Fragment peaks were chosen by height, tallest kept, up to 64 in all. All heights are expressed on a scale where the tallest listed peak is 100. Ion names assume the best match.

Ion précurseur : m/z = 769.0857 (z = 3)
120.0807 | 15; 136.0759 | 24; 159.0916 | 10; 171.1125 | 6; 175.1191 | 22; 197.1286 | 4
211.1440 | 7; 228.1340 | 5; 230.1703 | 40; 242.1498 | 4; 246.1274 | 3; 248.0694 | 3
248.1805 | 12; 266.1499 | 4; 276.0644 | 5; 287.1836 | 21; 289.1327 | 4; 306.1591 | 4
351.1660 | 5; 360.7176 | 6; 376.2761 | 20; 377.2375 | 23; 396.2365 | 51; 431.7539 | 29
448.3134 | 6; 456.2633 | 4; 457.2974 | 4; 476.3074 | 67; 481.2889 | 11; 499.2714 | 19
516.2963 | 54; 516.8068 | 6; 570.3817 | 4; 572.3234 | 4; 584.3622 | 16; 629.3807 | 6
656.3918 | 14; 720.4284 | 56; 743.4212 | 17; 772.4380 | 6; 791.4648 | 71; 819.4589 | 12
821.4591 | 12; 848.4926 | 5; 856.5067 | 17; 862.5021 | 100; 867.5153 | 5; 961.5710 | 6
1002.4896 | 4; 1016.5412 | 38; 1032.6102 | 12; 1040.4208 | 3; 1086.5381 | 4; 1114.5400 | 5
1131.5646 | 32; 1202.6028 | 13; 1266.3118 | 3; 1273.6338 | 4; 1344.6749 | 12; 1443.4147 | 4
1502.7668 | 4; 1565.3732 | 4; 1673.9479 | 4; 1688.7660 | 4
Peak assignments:
175.1191 → y1
306.1591 → y2
516.2963 → y4
629.3807 → y5
743.4212 → y6
856.5067 → y7
1016.5412 → y8
1131.5646 → y9
1202.6028 → y10
1273.6338 → y11
1344.6749 → y12
377.2375 → b1
476.3074 → b2
720.4284 → b4
791.4648 → b5
862.5021 → b6
961.5710 → b7
1032.6102 → b8
289.1327 → y2-NH3
499.2714 → y4-NH3
1114.5400 → y9-NH3
448.3134 → a2
171.1125 → internal AV
197.1286 → internal VP
211.1440 → internal IP
228.1340 → internal IN
242.1498 → internal AAV
248.0694 → internal N(+0.98)C(+57.02)-CO
276.0644 → internal N(+0.98)C(+57.02)
120.0807 → immonium F
230.1703 → intact tag
Top candidate: (+229.16)-FVPFAAVAAAN(+0.98)C(+57.02)INIPLMR (0.99)
Modifications: a TMT 6/10/11-plex tag on the N-terminus, deamidation on N11 and carbamidomethylation on C12; Chemical formula: C103[13C]4H170N25[15N]O26S2; Calculated monoisotopic mass: 2304.2326 Da; Intensity explained: 68%; Bond coverage: 16 of 18; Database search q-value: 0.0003; Neutral mass: 2304.235 Da; Residues the ladder does not order: P3-F4, P16-L17

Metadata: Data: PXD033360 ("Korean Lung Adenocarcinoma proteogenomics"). In terms of species, the sample is from Homo sapiens. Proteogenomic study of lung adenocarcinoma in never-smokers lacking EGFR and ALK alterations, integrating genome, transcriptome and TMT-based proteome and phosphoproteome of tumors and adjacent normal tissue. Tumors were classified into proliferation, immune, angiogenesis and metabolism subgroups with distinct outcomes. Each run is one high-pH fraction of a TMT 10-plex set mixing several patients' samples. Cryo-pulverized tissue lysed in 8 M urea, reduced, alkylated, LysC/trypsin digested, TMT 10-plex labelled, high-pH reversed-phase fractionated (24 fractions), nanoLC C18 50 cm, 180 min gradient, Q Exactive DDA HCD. Conditions of this sample: material: lung tissue; clinical group: never-smoker lung adenocarcinoma without EGFR or ALK alteration; extract: tryptic peptides, high-pH reversed-phase fraction, global proteome; fraction: 3. Proteolysis: trypsin. Instrument: Q Exactive (fragmentation by HCD).